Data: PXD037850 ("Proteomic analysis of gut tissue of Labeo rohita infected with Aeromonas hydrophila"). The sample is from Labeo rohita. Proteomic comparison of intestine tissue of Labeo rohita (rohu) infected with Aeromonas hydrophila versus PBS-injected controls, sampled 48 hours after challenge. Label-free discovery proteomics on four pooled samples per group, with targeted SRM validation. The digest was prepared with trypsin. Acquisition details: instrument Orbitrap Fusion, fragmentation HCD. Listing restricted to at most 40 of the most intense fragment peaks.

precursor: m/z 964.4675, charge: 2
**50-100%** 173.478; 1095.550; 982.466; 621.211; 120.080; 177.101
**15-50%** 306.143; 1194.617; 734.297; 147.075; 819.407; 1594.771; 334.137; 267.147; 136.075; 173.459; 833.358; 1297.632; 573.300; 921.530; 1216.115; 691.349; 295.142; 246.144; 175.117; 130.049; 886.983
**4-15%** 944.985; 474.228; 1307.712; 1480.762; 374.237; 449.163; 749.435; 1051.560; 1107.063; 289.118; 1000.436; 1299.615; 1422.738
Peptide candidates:
* (cam)-FEDGDLVLYQSNAMLR	leaning, 70%
Ions assigned: immonium F (120.080) | immonium Y (136.075) | y1 (175.117) | a1 (177.101) | a2 (306.143) | b2 (334.137) | b3 (449.163) | b5 (621.211) | y6 (691.349) | b6 (734.297) | y7 (819.407) | b7 (833.358) | y8 (982.466) | y9 (1095.550) | y10 (1194.617) | y11 (1307.712) | y12 (1422.738) | y14 (1594.771)